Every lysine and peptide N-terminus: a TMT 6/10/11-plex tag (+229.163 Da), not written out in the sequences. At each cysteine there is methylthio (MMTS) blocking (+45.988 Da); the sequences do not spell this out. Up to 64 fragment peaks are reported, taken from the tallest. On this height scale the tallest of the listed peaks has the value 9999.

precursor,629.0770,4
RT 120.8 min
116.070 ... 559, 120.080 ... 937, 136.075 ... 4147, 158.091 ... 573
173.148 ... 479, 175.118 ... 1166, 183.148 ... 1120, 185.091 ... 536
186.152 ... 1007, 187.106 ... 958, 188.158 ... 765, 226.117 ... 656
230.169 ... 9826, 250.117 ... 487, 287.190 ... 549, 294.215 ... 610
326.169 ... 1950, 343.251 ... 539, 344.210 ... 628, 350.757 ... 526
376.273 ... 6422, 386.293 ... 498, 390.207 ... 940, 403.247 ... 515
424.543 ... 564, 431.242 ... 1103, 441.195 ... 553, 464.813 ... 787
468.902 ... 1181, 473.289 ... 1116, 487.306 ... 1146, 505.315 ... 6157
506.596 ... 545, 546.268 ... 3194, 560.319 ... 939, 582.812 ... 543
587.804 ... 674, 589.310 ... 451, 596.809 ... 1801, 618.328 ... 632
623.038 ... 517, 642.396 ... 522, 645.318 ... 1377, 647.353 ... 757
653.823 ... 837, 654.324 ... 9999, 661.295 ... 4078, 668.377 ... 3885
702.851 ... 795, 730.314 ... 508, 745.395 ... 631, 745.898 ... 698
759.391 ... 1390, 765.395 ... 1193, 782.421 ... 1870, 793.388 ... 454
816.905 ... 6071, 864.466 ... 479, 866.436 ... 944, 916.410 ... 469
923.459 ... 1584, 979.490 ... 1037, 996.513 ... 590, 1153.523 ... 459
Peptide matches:
  GGSDDSSKDPIDVNYEK, firm, 99%
Elemental formula: C99[13C]12H176N23[15N]3O39
Explained intensity: 78%
Measured neutral mass: 2512.279 Da
Peak identities: 136.075 (immonium Y) | 230.169 (intact tag) | 287.190 (b1) | 326.169 (int. DPI) | 344.210 (b2) | 376.273 (y1) | 403.247 (a3) | 431.242 (b3) | 441.195 (int. DPID) | 473.289 (int. KD) | 487.306 (y2-H2O) | 505.315 (y2) | 546.268 (b4) | 560.319 (y10+++) | 587.804 (b8-H2O++) | 596.809 (b8++) | 645.318 (b9-H2O++) | 647.353 (int. DSSK) | 654.324 (b9++) | 661.295 (b5) | 668.377 (y3) | 702.851 (b10++) | 730.314 (b6-H2O) | 759.391 (b11++) | 765.395 (y4-NH3) | 782.421 (y4) | 816.905 (b12++) | 864.466 (y5-NH3) | 866.436 (b13++) | 923.459 (b14++) | 979.490 (y6-NH3) | 996.513 (y6)

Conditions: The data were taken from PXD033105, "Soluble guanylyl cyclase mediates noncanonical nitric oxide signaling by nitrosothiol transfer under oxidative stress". The study covers Mus musculus and Rattus norvegicus. Proteins digested with trypsin, TMT 10-plex labelled, pooled, high-pH RP fractionated; biotinylated (formerly S-nitrosated) peptides enriched by avidin affinity; nano-LC C18 on Orbitrap, data-dependent CID MS/MS. Peptides were produced with trypsin as the protease. What were the spectra measured on? Q Exactive HF.